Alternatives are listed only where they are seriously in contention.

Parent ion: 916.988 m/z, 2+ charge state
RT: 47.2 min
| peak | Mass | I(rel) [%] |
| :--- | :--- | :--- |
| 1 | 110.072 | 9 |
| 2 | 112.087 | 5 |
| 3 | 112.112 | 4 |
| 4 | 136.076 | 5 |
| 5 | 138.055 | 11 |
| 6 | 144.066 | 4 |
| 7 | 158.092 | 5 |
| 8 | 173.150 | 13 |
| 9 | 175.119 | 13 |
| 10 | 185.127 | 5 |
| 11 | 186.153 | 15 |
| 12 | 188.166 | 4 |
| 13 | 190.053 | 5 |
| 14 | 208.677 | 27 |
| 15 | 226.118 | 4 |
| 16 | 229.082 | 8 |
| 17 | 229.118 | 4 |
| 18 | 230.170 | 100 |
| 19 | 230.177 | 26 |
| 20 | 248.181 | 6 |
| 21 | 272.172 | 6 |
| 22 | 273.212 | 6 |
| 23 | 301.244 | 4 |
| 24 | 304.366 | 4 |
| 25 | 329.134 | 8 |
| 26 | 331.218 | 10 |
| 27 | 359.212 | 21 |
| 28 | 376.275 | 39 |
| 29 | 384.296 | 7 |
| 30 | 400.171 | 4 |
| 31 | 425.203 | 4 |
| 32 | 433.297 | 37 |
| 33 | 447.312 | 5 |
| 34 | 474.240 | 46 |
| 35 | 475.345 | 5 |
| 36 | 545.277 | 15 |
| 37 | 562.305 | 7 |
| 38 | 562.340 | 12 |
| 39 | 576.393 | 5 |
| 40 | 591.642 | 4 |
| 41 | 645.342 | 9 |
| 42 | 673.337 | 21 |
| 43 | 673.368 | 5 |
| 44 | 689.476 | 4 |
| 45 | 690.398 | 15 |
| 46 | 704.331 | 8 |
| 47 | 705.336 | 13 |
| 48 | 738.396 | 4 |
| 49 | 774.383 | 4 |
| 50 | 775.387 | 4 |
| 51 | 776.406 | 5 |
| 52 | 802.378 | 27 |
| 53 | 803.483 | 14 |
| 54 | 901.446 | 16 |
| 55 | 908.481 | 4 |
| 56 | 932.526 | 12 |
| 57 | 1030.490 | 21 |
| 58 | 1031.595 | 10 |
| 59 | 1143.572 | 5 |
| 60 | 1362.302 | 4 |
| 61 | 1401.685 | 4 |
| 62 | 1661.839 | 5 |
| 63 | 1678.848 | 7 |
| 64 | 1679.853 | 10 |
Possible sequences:
1) [+229.1629]-EDAQEVELQEGK[+229.1629], almost certain, 99%
Modified residues: a TMT 6/10/11-plex tag on the N-terminus and a TMT 6/10/11-plex tag on K12 | Monoisotopic mass: 1831.9569 Da | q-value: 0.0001 | Protein: A-kinase anchor protein 12 (AKAP12, Q02952) | Protein's organism: Homo sapiens | Precursor neutral mass: 1831.961 Da
Assigned peaks: 376.275 (y1 +K[+229.1629]), 433.297 (y2 +G), 562.340 (y3 +E), 690.398 (y4 +Q), 803.483 (y5 +L), 932.526 (y6 +E), 1031.595 (y7 +V), 359.212 (b1 +[+229.1629]-E), 474.240 (b2 +D), 545.277 (b3 +A), 673.337 (b4 +Q), 802.378 (b5 +E), 901.446 (b6 +V), 1030.490 (b7 +E), 1143.572 (b8 +L), 673.368 (y4-17), 331.218 (a1), 645.342 (a4), 774.383 (a5), 908.481 (precursor-17^2), 229.118 (internal-EV), 230.170 (tag ion)

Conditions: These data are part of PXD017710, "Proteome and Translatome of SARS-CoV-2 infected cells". The origin of the sample is Homo sapiens. Sample conditions: run type: fraction series; material: cells; fraction: 1. Proteolytic enzyme: trypsin. Acquisition details: instrument Q Exactive HF, fragmentation HCD.